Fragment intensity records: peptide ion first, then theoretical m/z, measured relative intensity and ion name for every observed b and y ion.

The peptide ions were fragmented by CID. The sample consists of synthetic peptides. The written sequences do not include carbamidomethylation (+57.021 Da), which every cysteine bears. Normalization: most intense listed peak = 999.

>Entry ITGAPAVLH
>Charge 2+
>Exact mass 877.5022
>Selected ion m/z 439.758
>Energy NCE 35
peak Mass RelativeIntensity Ion
1 156.077 60 y1
2 215.139 380 b2
3 268.663 20 y5^2+
4 269.161 30 y2
5 272.160 30 b3
6 343.198 330 b4
7 368.229 10 y3
8 383.216 60 y8^2+
9 536.319 669 y5
10 607.356 30 y6
11 610.356 10 b7
12 664.378 999 y7
13 723.440 20 b8
14 765.425 140 y8
$$$$

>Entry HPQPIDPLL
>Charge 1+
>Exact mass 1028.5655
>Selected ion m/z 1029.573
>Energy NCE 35
peak Mass RelativeIntensity Ion
1 342.239 90 y3
2 363.178 50 b3
3 457.266 60 y4
4 573.314 50 b5
5 667.403 889 y6
6 688.341 999 b6
7 785.394 30 b7
8 795.461 569 y7
9 892.514 839 y8
10 898.478 260 b8
$$$$

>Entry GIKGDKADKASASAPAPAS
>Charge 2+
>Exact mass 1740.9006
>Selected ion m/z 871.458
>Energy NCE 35
peak Mass RelativeIntensity Ion
1 274.140 190 y3
2 299.208 10 b3
3 345.177 20 y4
4 442.230 330 y5
5 471.256 90 b5
6 513.267 90 y6
7 572.286 10 y13^2+
8 599.351 60 b6
9 600.299 50 y7
10 615.328 40 b13^2+
11 650.846 110 b14^2+
12 670.388 40 b7
13 671.336 30 y8
14 693.847 10 y15^2+
15 699.373 120 b15^2+
16 722.357 30 y16^2+
17 734.891 999 b16^2+
18 758.368 40 y9
19 783.418 60 b17^2+
20 785.415 260 b8
21 786.405 210 y17^2+
22 818.936 619 b18^2+
23 829.405 40 y10
24 913.510 110 b9
25 957.500 190 y11
26 984.547 110 b10
27 1071.579 110 b11
28 1072.527 100 y12
29 1142.616 230 b12
30 1143.564 200 y13
31 1229.648 180 b13
32 1271.659 130 y14
33 1300.686 949 b14
34 1386.686 20 y15
35 1397.738 20 b15
36 1443.707 100 y16
37 1468.775 390 b16
$$$$

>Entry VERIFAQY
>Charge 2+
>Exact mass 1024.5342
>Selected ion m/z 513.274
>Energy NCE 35
peak Mass RelativeIntensity Ion
1 182.081 400 y1
2 229.118 50 b2
3 310.140 150 y2
4 358.708 50 b6^2+
5 381.177 210 y3
6 385.219 110 b3
7 399.219 40 y6^2+
8 422.737 999 b7^2+
9 498.303 190 b4
10 528.245 80 y4
11 641.329 90 y5
12 645.372 450 b5
13 716.409 500 b6
14 797.430 120 y6
15 844.468 999 b7
16 926.473 10 y7
$$$$

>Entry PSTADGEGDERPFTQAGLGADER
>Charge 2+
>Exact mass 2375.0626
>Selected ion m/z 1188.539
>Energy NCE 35
peak Mass RelativeIntensity Ion
1 472.204 20 b5
2 547.247 10 y5
3 709.363 30 y13^2+
4 717.353 20 y7
5 773.884 310 y14^2+
6 788.390 20 y8
7 830.316 150 b9
8 831.398 40 y15^2+
9 859.908 110 y16^2+
10 915.419 20 b18^2+
11 916.448 20 y9
12 924.430 20 y17^2+
13 943.929 50 b19^2+
14 952.940 999 y18^2+
15 959.359 10 b10
16 979.448 50 b20^2+
17 1010.454 50 y19^2+
18 1017.496 20 y10
19 1036.961 20 b21^2+
20 1096.496 20 y21^2+
21 1115.460 80 b11
22 1140.012 20 y22^2+
23 1164.564 20 y11
24 1261.617 130 y12
25 1359.581 20 b13
26 1417.718 30 y13
27 1546.761 210 y14
28 1659.724 10 b16
$$$$

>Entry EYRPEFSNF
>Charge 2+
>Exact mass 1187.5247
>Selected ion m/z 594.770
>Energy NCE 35
peak Mass RelativeIntensity Ion
1 280.129 394 y2
2 293.113 39 b2
3 367.161 421 y3
4 411.693 920 b6^2+
5 449.214 789 b3
6 455.209 53 b7^2+
7 512.230 999 b8^2+
8 514.230 276 y4
9 530.248 66 y8^2+
10 546.267 66 b4
11 643.272 13 y5
12 675.310 223 b5
13 740.325 723 y6
14 822.378 539 b6
15 896.426 131 y7
16 909.410 473 b7
17 1023.453 408 b8
18 1059.489 39 y8
$$$$

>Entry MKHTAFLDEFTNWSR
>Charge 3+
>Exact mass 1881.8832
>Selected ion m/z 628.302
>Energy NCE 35
peak Mass RelativeIntensity Ion
1 199.104 20 b3^2+
2 249.628 20 b4^2+
3 260.143 90 b2
4 262.151 160 y2
5 281.640 20 y4^2+
6 332.164 60 y5^2+
7 358.681 50 b6^2+
8 397.202 90 b3
9 405.698 90 y6^2+
10 415.223 260 b7^2+
11 448.230 320 y3
12 470.220 40 y7^2+
13 472.737 539 b8^2+
14 498.249 90 b4
15 527.733 30 y8^2+
16 537.258 509 b9^2+
17 562.273 639 y4
18 569.286 110 b5
19 584.275 140 y9^2+
20 610.792 729 b10^2+
21 657.809 80 y10^2+
22 661.316 390 b11^2+
23 663.321 999 y5
24 693.328 50 y11^2+
25 716.355 120 b6
26 718.337 250 b12^2+
27 743.852 20 y12^2+
28 810.389 569 y6
29 811.377 529 b13^2+
30 812.381 380 y13^2+
31 829.439 140 b7
32 854.893 130 b14^2+
33 876.429 40 y14^2+
34 939.432 230 y7
35 944.466 100 b8
36 1054.459 210 y8
37 1073.508 110 b9
38 1167.543 20 y9
39 1220.577 40 b10
40 1321.625 10 b11
$$$$

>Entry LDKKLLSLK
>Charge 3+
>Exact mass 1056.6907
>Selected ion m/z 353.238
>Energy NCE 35
peak Mass RelativeIntensity Ion
1 130.602 80 y2^2+
2 147.113 110 y1
3 229.118 250 b2
4 230.660 60 y4^2+
5 243.158 50 b4^2+
6 260.197 30 y2
7 287.202 100 y5^2+
8 299.700 160 b5^2+
9 347.229 649 y3
10 357.213 20 b3
11 399.758 60 b7^2+
12 415.297 999 y7^2+
13 456.300 130 b8^2+
14 460.313 200 y4
15 472.811 679 y8^2+
16 485.308 100 b4
17 573.397 90 y5
18 598.392 80 b5
19 701.492 90 y6
20 711.476 20 b6
21 798.508 30 b7
$$$$

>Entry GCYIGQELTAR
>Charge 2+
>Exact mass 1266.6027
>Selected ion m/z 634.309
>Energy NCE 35
peak Mass RelativeIntensity Ion
1 218.059 75 b2
2 246.156 75 y2
3 347.204 224 y3
4 381.123 328 b3
5 460.288 164 y4
6 494.207 239 b4
7 525.783 179 y9^2+
8 551.228 60 b5
9 589.330 179 y5
10 605.798 30 y10^2+
11 679.287 60 b6
12 717.389 134 y6
13 774.410 999 y7
14 808.329 75 b7
15 887.495 388 y8
16 921.413 164 b8
17 1022.461 75 b9
18 1050.558 253 y9
19 1093.498 45 b10
$$$$

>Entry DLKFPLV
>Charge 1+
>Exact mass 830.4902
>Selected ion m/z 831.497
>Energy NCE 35
peak Mass RelativeIntensity Ion
1 328.223 40 y3
2 357.213 150 b3
3 475.292 240 y4
4 504.282 999 b4
5 601.334 20 b5
6 603.386 90 y5
7 714.419 140 b6
8 716.471 130 y6
$$$$

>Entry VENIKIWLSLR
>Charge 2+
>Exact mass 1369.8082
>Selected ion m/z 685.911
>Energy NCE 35
peak Mass RelativeIntensity Ion
1 229.118 90 b2
2 288.203 30 y2
3 343.161 390 b3
4 375.235 130 y3
5 394.245 30 y6^2+
6 442.255 20 b7^2+
7 456.245 220 b4
8 458.292 60 y7^2+
9 488.319 170 y4
10 498.797 20 b8^2+
11 514.834 50 y8^2+
12 542.313 50 b9^2+
13 571.856 420 y9^2+
14 584.340 90 b5
15 598.856 30 b10^2+
16 636.377 200 y10^2+
17 674.398 839 y5
18 697.424 170 b6
19 787.482 999 y6
20 883.504 70 b7
21 915.577 809 y7
22 996.588 100 b8
23 1028.661 120 y8
24 1083.620 40 b9
25 1142.704 110 y9
26 1196.704 60 b10
$$$$

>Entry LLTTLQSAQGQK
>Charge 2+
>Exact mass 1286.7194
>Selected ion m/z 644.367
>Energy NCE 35
peak Mass RelativeIntensity Ion
1 227.175 121 b2
2 275.171 15 y2
3 328.223 106 b3
4 332.193 242 y3
5 429.271 106 b4
6 430.235 76 y8^2+
7 460.251 288 y4
8 480.759 61 y9^2+
9 531.289 711 y5
10 542.355 303 b5
11 587.825 121 y11^2+
12 618.321 802 y6
13 670.413 257 b6
14 746.379 999 y7
15 757.445 121 b7
16 828.483 121 b8
17 859.463 318 y8
18 956.541 227 b9
19 960.511 288 y9
20 1013.563 45 b10
21 1061.559 454 y10
22 1141.621 288 b11
$$$$

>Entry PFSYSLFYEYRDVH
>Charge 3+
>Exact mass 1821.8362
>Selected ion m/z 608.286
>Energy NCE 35
peak Mass RelativeIntensity Ion
1 245.128 70 b2
2 255.145 130 y2
3 332.160 20 b3
4 345.172 30 y5^2+
5 491.225 20 y7^2+
6 495.224 10 b4
7 526.273 30 y4
8 564.759 40 y8^2+
9 582.256 10 b5
10 621.301 20 y9^2+
11 664.817 50 y10^2+
12 689.337 50 y5
13 695.340 20 b6
14 727.343 30 b11^2+
15 746.349 100 y11^2+
16 784.856 549 b12^2+
17 789.865 999 y12^2+
18 818.379 30 y6
19 834.391 40 b13^2+
20 842.408 20 b7
21 863.399 280 y13^2+
22 981.442 40 y7
23 1128.511 20 y8
$$$$